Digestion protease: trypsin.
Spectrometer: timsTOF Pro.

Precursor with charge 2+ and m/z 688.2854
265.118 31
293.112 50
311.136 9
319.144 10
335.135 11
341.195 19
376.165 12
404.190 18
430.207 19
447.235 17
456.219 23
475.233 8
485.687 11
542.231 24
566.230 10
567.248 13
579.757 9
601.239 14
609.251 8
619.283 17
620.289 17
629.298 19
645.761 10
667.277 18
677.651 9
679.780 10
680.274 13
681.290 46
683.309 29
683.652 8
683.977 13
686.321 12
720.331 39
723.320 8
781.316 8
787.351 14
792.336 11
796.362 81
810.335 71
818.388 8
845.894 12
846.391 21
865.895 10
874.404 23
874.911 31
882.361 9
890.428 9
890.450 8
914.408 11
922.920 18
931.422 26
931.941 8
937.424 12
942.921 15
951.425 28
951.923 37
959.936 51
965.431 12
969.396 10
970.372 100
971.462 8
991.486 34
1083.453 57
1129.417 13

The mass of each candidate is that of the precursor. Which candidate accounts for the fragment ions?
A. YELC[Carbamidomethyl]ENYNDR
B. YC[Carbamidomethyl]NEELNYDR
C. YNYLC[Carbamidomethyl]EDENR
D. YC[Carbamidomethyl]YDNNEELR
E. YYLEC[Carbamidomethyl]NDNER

Option A.

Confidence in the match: 0.99
Ion assignments:
404.190 y3
567.248 y4
681.290 y5
810.335 y6
970.372 y7
485.687 y7^2
1083.453 y8
542.231 y8^2
293.112 b2
566.230 b4
792.336 y6-18
265.118 a2
679.780 precursor-17^2